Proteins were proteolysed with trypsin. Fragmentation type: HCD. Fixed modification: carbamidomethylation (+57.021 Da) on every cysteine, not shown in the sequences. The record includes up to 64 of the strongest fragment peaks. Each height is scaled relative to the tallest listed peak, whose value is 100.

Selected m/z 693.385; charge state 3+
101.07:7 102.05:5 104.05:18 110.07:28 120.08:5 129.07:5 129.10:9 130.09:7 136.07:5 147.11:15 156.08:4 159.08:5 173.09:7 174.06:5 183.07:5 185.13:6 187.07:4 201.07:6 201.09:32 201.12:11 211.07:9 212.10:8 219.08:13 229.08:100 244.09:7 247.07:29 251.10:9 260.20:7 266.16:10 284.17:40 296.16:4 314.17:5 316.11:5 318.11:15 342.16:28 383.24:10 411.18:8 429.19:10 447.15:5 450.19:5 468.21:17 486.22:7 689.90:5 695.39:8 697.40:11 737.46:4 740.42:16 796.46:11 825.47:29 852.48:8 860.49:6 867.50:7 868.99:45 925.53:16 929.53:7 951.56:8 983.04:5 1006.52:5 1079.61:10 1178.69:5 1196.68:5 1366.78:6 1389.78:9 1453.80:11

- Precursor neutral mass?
  A neutral mass of 2077.133 Da follows from (m/z − 1.00728) × 3.

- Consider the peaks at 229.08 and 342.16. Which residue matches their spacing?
  The gap equals 113.08 and corresponds to leucine or isoleucine (L/I), which has a residue mass of 113.08.

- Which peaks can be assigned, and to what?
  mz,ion
229.08,b2+
868.99,y17++
284.17,y2+
201.09,a2+
825.47,y16++
110.07,imm. H
342.16,b3+
468.21,b5-H2O+
740.42,y14++
925.53,y18++
147.11,y1+
697.40,y6+
201.12,int(LS)
796.46,y7+
383.24,y3+
266.16,y2-H2O+
429.19,b4+
129.10,y1-H2O+
211.07,b2-H2O+
411.18,b4-H2O+
101.07,imm. Q
486.22,b5+
130.09,y1-NH3+
867.50,y8+
185.13,int(LA)
129.07,int(GA)
314.17,a3+
983.04,y19++
159.08,int(TG)
689.90,y13++

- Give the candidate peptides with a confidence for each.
  [Acetyl]-ADLSGITGARNLAVSQVVHK 0.99

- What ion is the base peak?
  That's b2+ at m/z 229.08, in other words the first 2 residues (AD), charge 1+.

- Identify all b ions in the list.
  b2, b3, b4 and b5.

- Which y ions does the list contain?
  y1, y2, y3, y6, y7, y8, y13, y14, y16, y17, y18 and y19.